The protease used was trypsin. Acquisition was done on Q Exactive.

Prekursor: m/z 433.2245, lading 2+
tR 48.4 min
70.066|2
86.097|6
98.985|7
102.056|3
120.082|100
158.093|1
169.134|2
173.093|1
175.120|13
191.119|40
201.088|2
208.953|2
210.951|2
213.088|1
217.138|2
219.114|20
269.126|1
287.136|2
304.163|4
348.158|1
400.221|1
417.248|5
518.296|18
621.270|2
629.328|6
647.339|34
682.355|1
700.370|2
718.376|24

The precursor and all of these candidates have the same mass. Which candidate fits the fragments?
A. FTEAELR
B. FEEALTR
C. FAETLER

C, peptide FAETLER. b and y ions with a match: 3 for A, 2 for B and 8 for C.

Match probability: 99%
Labelled peaks: 86.097 (imm. L/I) | 102.056 (imm. E) | 120.082 (imm. F) | 158.093 (y1-NH3) | 173.093 (internal AE-CO) | 175.120 (y1) | 191.119 (a2) | 201.088 (internal AE) | 219.114 (b2) | 287.136 (y2-NH3) | 304.163 (y2) | 348.158 (b3) | 400.221 (y3-NH3) | 417.248 (y3) | 518.296 (y4) | 629.328 (y5-H2O) | 647.339 (y5) | 700.370 (y6-H2O) | 718.376 (y6)